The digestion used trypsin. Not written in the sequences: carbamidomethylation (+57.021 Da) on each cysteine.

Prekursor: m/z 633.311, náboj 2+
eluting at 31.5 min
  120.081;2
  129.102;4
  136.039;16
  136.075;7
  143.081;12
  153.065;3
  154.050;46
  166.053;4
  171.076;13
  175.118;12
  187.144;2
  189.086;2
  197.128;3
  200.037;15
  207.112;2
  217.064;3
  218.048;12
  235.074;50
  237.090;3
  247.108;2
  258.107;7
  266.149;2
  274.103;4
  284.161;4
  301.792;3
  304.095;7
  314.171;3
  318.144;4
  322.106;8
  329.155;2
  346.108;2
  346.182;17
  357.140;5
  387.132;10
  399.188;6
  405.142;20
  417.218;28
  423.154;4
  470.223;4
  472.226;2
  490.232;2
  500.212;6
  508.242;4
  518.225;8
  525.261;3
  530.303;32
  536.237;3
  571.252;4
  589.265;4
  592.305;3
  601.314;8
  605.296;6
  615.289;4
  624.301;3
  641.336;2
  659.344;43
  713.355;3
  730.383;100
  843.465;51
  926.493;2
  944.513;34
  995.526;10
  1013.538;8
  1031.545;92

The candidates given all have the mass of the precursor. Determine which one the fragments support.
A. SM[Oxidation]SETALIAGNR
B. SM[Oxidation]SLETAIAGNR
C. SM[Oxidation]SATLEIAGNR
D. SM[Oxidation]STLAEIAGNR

(D)

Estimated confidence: 99%
Peak labels:
- 171.08: b2-CH4SO
- 175.12: y1
- 189.09: ST internal
- 217.06: b2-H2O
- 235.07: b2
- 258.11: b3-CH4SO
- 304.10: b3-H2O
- 314.17: LAE internal
- 322.11: b3
- 329.16: y3-NH3
- 346.18: y3
- 405.14: b4-H2O
- 417.22: y4
- 423.15: b4
- 508.24: a5
- 518.23: b5-H2O
- 530.30: y5
- 536.24: b5
- 589.27: b6-H2O
- 601.31: parent-CH4SO^2
- 624.30: parent-H2O^2
- 641.34: y6-H2O
- 659.34: y6
- 713.36: y7-NH3
- 730.38: y7
- 843.47: y8
- 944.51: y9
- 1013.54: y10-H2O
- 1031.55: y10